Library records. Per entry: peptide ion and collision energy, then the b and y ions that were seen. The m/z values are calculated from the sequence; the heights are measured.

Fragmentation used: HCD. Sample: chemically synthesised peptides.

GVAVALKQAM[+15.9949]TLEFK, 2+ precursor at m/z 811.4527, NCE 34
m/z: 147.113 | I: 0.25 [y1]
m/z: 157.097 | I: 0.31 [b2]
m/z: 228.134 | I: 1.00 [b3]
m/z: 294.181 | I: 0.58 [y2]
m/z: 327.203 | I: 0.23 [b4]
m/z: 398.240 | I: 0.29 [b5]
m/z: 423.224 | I: 0.15 [y3]
m/z: 511.324 | I: 0.18 [b6]
m/z: 536.308 | I: 0.08 [y4]
m/z: 543.802 | I: 0.03 [b11++]
m/z: 556.294 | I: 0.07 [y9++]
m/z: 612.836 | I: 0.03 [y10++]
m/z: 637.356 | I: 0.11 [y5]
m/z: 648.355 | I: 0.10 [y11++]
m/z: 697.889 | I: 0.06 [y12++]
m/z: 733.408 | I: 0.07 [y13++]
m/z: 767.477 | I: 0.10 [b8]
m/z: 784.391 | I: 0.08 [y6]
m/z: 838.515 | I: 0.08 [b9]
m/z: 855.428 | I: 0.17 [y7]
m/z: 983.487 | I: 0.26 [y8]
m/z: 985.550 | I: 0.06 [b10]
m/z: 1086.598 | I: 0.03 [b11]
m/z: 1111.582 | I: 0.23 [y9]
m/z: 1224.666 | I: 0.12 [y10]
m/z: 1295.703 | I: 0.19 [y11]
m/z: 1328.724 | I: 0.03 [b13]
m/z: 1394.771 | I: 0.02 [y12]

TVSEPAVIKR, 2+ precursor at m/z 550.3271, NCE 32
m/z: 175.119 | I: 0.08 [y1]
m/z: 201.123 | I: 0.32 [b2]
m/z: 288.155 | I: 0.08 [b3]
m/z: 303.214 | I: 0.02 [y2]
m/z: 342.232 | I: 0.27 [y6++]
m/z: 406.753 | I: 0.01 [y7++]
m/z: 416.298 | I: 0.04 [y3]
m/z: 417.198 | I: 0.02 [b4]
m/z: 450.269 | I: 0.08 [y8++]
m/z: 499.803 | I: 0.03 [y9++]
m/z: 515.366 | I: 0.04 [y4]
m/z: 586.404 | I: 0.06 [y5]
m/z: 683.456 | I: 0.83 [y6]
m/z: 812.499 | I: 0.09 [y7]
m/z: 899.531 | I: 1.00 [y8]
m/z: 998.599 | I: 0.01 [y9]

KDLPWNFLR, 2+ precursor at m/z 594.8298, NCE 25
m/z: 175.119 | I: 0.08 [y1]
m/z: 244.129 | I: 0.18 [b2]
m/z: 288.203 | I: 0.03 [y2]
m/z: 357.213 | I: 0.53 [b3]
m/z: 416.727 | I: 0.10 [y6++]
m/z: 435.271 | I: 0.04 [y3]
m/z: 454.266 | I: 0.02 [b4]
m/z: 473.269 | I: 0.16 [y7++]
m/z: 549.314 | I: 0.05 [y4]
m/z: 640.345 | I: 0.02 [b5]
m/z: 735.394 | I: 0.09 [y5]
m/z: 832.446 | I: 1.00 [y6]
m/z: 901.457 | I: 0.02 [b7]
m/z: 945.531 | I: 0.23 [y7]
m/z: 1014.541 | I: 0.04 [b8]
m/z: 1060.557 | I: 0.43 [y8]

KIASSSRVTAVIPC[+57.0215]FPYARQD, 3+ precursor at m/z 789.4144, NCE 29
m/z: 134.045 | I: 0.04 [y1]
m/z: 242.186 | I: 0.09 [b2]
m/z: 313.223 | I: 0.04 [b3]
m/z: 375.182 | I: 0.14 [y6++]
m/z: 418.204 | I: 0.03 [y3]
m/z: 448.717 | I: 0.06 [y7++]
m/z: 465.772 | I: 0.04 [b9++]
m/z: 487.287 | I: 0.06 [b5]
m/z: 489.242 | I: 0.06 [y4]
m/z: 501.291 | I: 0.38 [b10++]
m/z: 550.825 | I: 0.97 [b11++]
m/z: 577.258 | I: 0.82 [y9++]
m/z: 607.367 | I: 0.55 [b12++]
m/z: 633.800 | I: 0.06 [y10++]
m/z: 652.305 | I: 0.07 [y5]
m/z: 735.909 | I: 0.03 [b14++]
m/z: 749.358 | I: 0.70 [y6]
m/z: 809.443 | I: 0.04 [b15++]
m/z: 896.426 | I: 0.31 [y7]
m/z: 1001.574 | I: 0.08 [b10]
m/z: 1027.510 | I: 0.11 [y18++]
m/z: 1056.457 | I: 0.16 [y8]
m/z: 1063.028 | I: 0.44 [y19++]
m/z: 1100.642 | I: 0.38 [b11]
m/z: 1119.570 | I: 0.24 [y20++]
m/z: 1153.510 | I: 1.00 [y9]
m/z: 1213.726 | I: 0.44 [b12]
m/z: 1266.594 | I: 0.06 [y10]

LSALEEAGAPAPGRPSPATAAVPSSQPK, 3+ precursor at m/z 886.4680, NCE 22
m/z: 201.123 | I: 0.01 [b2]
m/z: 244.166 | I: 0.02 [y2]
m/z: 272.160 | I: 0.03 [b3]
m/z: 385.245 | I: 0.03 [b4]
m/z: 514.287 | I: 0.04 [b5]
m/z: 577.314 | I: 0.01 [y12++]
m/z: 643.330 | I: 0.10 [b6]
m/z: 643.341 | I: 0.10 [y6]
m/z: 660.849 | I: 0.02 [b14++]
m/z: 669.357 | I: 0.03 [y14++]
m/z: 714.367 | I: 0.07 [b7]
m/z: 742.409 | I: 0.01 [y7]
m/z: 747.407 | I: 0.01 [y15++]
m/z: 752.891 | I: 0.01 [b16++]
m/z: 771.388 | I: 0.04 [b8]
m/z: 775.918 | I: 0.01 [y16++]
m/z: 801.418 | I: 0.01 [b17++]
m/z: 813.446 | I: 0.02 [y8]
m/z: 824.444 | I: 0.24 [y17++]
m/z: 836.936 | I: 0.01 [b18++]
m/z: 842.425 | I: 0.21 [b9]
m/z: 859.963 | I: 0.02 [y18++]
m/z: 884.484 | I: 0.01 [y9]
m/z: 908.489 | I: 1.00 [y19++]
m/z: 922.979 | I: 0.01 [b20++]
m/z: 944.008 | I: 0.11 [y20++]
m/z: 958.497 | I: 0.01 [b21++]
m/z: 972.518 | I: 0.33 [y21++]
m/z: 985.531 | I: 0.01 [y10]
m/z: 1008.031 | I: 0.15 [b22++]
m/z: 1008.037 | I: 0.15 [y22++]
m/z: 1010.515 | I: 0.06 [b11]
m/z: 1072.558 | I: 0.12 [y23++]
m/z: 1137.080 | I: 0.09 [y24++]
m/z: 1193.622 | I: 0.01 [y25++]
m/z: 1229.140 | I: 0.01 [y26++]
m/z: 1320.691 | I: 0.01 [b14]
m/z: 1337.706 | I: 0.02 [y14]

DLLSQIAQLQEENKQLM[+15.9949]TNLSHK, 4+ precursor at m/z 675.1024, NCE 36
m/z: 147.113 | I: 0.13 [y1]
m/z: 229.118 | I: 1.00 [b2]
m/z: 284.172 | I: 0.12 [y2]
m/z: 342.202 | I: 0.22 [b3]
m/z: 350.193 | I: 0.01 [y6++]
m/z: 371.204 | I: 0.17 [y3]
m/z: 423.711 | I: 0.02 [y7++]
m/z: 429.234 | I: 0.07 [b4]
m/z: 480.253 | I: 0.02 [y8++]
m/z: 484.288 | I: 0.06 [y4]
m/z: 544.282 | I: 0.02 [y9++]
m/z: 557.293 | I: 0.06 [b5]
m/z: 572.618 | I: 0.02 [y14+++]
m/z: 598.331 | I: 0.06 [y5]
m/z: 608.329 | I: 0.05 [y10++]
m/z: 610.312 | I: 0.03 [y15+++]
m/z: 665.351 | I: 0.10 [y11++]
m/z: 670.377 | I: 0.06 [b6]
m/z: 676.677 | I: 0.03 [y17+++]
m/z: 699.378 | I: 0.11 [y6]
m/z: 714.372 | I: 0.03 [y18+++]
m/z: 729.872 | I: 0.08 [y12++]
m/z: 741.414 | I: 0.03 [b7]
m/z: 786.069 | I: 0.03 [y20+++]
m/z: 794.393 | I: 0.19 [y13++]
m/z: 823.764 | I: 0.02 [y21+++]
m/z: 846.414 | I: 0.07 [y7]
m/z: 858.423 | I: 0.18 [y14++]
m/z: 869.473 | I: 0.03 [b8]
m/z: 914.965 | I: 0.25 [y15++]
m/z: 959.498 | I: 0.06 [y8]
m/z: 978.994 | I: 0.12 [y16++]
m/z: 1014.513 | I: 0.27 [y17++]
m/z: 1071.055 | I: 0.13 [y18++]
m/z: 1087.556 | I: 0.04 [y9]
m/z: 1178.600 | I: 0.02 [y20++]

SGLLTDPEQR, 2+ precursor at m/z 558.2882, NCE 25
m/z: 145.061 | I: 0.02 [b2]
m/z: 175.119 | I: 0.03 [y1]
m/z: 258.145 | I: 0.80 [b3]
m/z: 303.178 | I: 0.04 [y2]
m/z: 322.654 | I: 0.01 [y5++]
m/z: 371.229 | I: 0.21 [b4]
m/z: 373.177 | I: 0.01 [y6++]
m/z: 429.719 | I: 0.14 [y7++]
m/z: 432.220 | I: 0.01 [y3]
m/z: 472.277 | I: 0.09 [b5]
m/z: 486.261 | I: 0.05 [y8++]
m/z: 514.772 | I: 0.01 [y9++]
m/z: 529.273 | I: 0.70 [y4]
m/z: 587.304 | I: 0.07 [b6]
m/z: 644.300 | I: 0.39 [y5]
m/z: 745.348 | I: 1.00 [y6]
m/z: 813.399 | I: 0.01 [b8]
m/z: 858.432 | I: 0.40 [y7]
m/z: 941.457 | I: 0.01 [b9]
m/z: 971.516 | I: 0.01 [y8]
m/z: 1028.537 | I: 0.01 [y9]

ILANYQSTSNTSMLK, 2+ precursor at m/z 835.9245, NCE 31
m/z: 147.113 | I: 0.14 [y1]
m/z: 227.175 | I: 0.67 [b2]
m/z: 260.197 | I: 0.10 [y2]
m/z: 298.213 | I: 0.16 [b3]
m/z: 391.237 | I: 0.09 [y3]
m/z: 412.255 | I: 0.11 [b4]
m/z: 478.269 | I: 0.16 [y4]
m/z: 575.319 | I: 0.11 [b5]
m/z: 579.317 | I: 0.11 [y5]
m/z: 630.300 | I: 0.04 [y11++]
m/z: 693.360 | I: 0.12 [y6]
m/z: 703.377 | I: 0.04 [b6]
m/z: 780.392 | I: 0.27 [y7]
m/z: 881.440 | I: 0.32 [y8]
m/z: 968.472 | I: 1.00 [y9]
m/z: 1096.530 | I: 0.51 [y10]
m/z: 1259.594 | I: 0.38 [y11]
m/z: 1373.637 | I: 0.24 [y12]
m/z: 1444.674 | I: 0.30 [y13]

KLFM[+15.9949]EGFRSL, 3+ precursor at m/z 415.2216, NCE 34
m/z: 132.102 | I: 0.81 [y1]
m/z: 219.134 | I: 0.23 [y2]
m/z: 242.186 | I: 0.24 [b2]
m/z: 261.655 | I: 0.06 [y4++]
m/z: 268.649 | I: 0.07 [b4++]
m/z: 290.166 | I: 0.02 [y5++]
m/z: 333.170 | I: 0.02 [b5++]
m/z: 375.235 | I: 0.45 [y3]
m/z: 389.255 | I: 0.69 [b3]
m/z: 513.266 | I: 0.02 [b8++]
m/z: 522.303 | I: 0.86 [y4]
m/z: 536.290 | I: 0.18 [b4]
m/z: 579.325 | I: 1.00 [y5]
m/z: 665.333 | I: 0.02 [b5]
m/z: 708.367 | I: 0.32 [y6]
m/z: 855.403 | I: 0.01 [y7]

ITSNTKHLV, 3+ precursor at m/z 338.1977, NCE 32
m/z: 118.086 | I: 0.22 [y1]
m/z: 215.139 | I: 0.07 [b2]
m/z: 231.170 | I: 0.43 [y2]
m/z: 299.190 | I: 0.06 [y5++]
m/z: 356.211 | I: 0.15 [y6++]
m/z: 368.229 | I: 1.00 [y3]
m/z: 391.711 | I: 0.08 [b7++]
m/z: 399.727 | I: 0.32 [y7++]
m/z: 450.251 | I: 0.12 [y8++]
m/z: 496.324 | I: 0.29 [y4]
m/z: 597.372 | I: 0.37 [y5]
m/z: 711.415 | I: 0.26 [y6]
m/z: 782.416 | I: 0.07 [b7]
m/z: 798.447 | I: 0.17 [y7]

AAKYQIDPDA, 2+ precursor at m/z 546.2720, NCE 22
m/z: 143.081 | I: 0.07 [b2]
m/z: 205.082 | I: 0.04 [y2]
m/z: 271.176 | I: 0.07 [b3]
m/z: 302.135 | I: 1.00 [y3]
m/z: 395.708 | I: 0.08 [b7++]
m/z: 417.162 | I: 0.50 [y4]
m/z: 434.240 | I: 0.05 [b4]
m/z: 444.235 | I: 0.06 [b8++]
m/z: 501.748 | I: 0.19 [b9++]
m/z: 510.753 | I: 0.03 [y9++]
m/z: 530.246 | I: 0.08 [y5]
m/z: 562.298 | I: 0.14 [b5]
m/z: 658.304 | I: 0.03 [y6]
m/z: 675.382 | I: 0.43 [b6]
m/z: 790.409 | I: 0.81 [b7]
m/z: 821.368 | I: 0.07 [y7]
m/z: 887.462 | I: 0.01 [b8]
m/z: 949.463 | I: 0.09 [y8]
m/z: 1002.489 | I: 0.04 [b9]
m/z: 1020.500 | I: 0.01 [y9]

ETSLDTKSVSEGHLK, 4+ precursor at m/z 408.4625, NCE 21
m/z: 147.113 | I: 0.04 [y1]
m/z: 227.642 | I: 0.03 [y4++]
m/z: 231.098 | I: 0.02 [b2]
m/z: 260.197 | I: 0.03 [y2]
m/z: 328.854 | I: 0.01 [y9+++]
m/z: 335.680 | I: 0.11 [y6++]
m/z: 362.536 | I: 0.68 [y10+++]
m/z: 385.214 | I: 0.11 [y7++]
m/z: 400.879 | I: 1.00 [y11+++]
m/z: 428.730 | I: 0.10 [y8++]
m/z: 438.574 | I: 0.38 [y12+++]
m/z: 454.277 | I: 0.08 [y4]
m/z: 467.584 | I: 0.58 [y13+++]
m/z: 492.777 | I: 0.05 [y9++]
m/z: 501.267 | I: 0.04 [y14+++]
m/z: 543.301 | I: 0.13 [y10++]
m/z: 546.241 | I: 0.01 [b5]
m/z: 583.320 | I: 0.06 [y5]
m/z: 600.815 | I: 0.79 [y11++]
m/z: 657.357 | I: 0.08 [y12++]
m/z: 670.352 | I: 0.12 [y6]
m/z: 700.873 | I: 0.02 [y13++]
m/z: 856.452 | I: 0.03 [y8]

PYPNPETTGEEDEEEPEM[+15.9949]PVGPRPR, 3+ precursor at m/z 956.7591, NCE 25
m/z: 261.123 | I: 0.24 [b2]
m/z: 291.677 | I: 0.01 [y5++]
m/z: 389.738 | I: 0.01 [y7++]
m/z: 463.255 | I: 0.01 [y8++]
m/z: 472.219 | I: 0.06 [b4]
m/z: 576.303 | I: 0.04 [y10++]
m/z: 640.824 | I: 0.01 [y11++]
m/z: 705.346 | I: 0.01 [y12++]
m/z: 769.867 | I: 0.03 [y13++]
m/z: 827.380 | I: 0.01 [y14++]
m/z: 891.902 | I: 0.01 [y15++]
m/z: 957.431 | I: 1.00 [b9]
m/z: 984.934 | I: 0.06 [y17++]
m/z: 1035.458 | I: 0.05 [y18++]
m/z: 1085.981 | I: 0.08 [y19++]
m/z: 1086.474 | I: 0.08 [b10]
m/z: 1150.503 | I: 0.02 [y20++]
m/z: 1199.029 | I: 0.52 [y21++]
m/z: 1256.051 | I: 0.06 [y22++]
m/z: 1304.577 | I: 0.42 [y23++]
m/z: 1386.109 | I: 0.01 [y24++]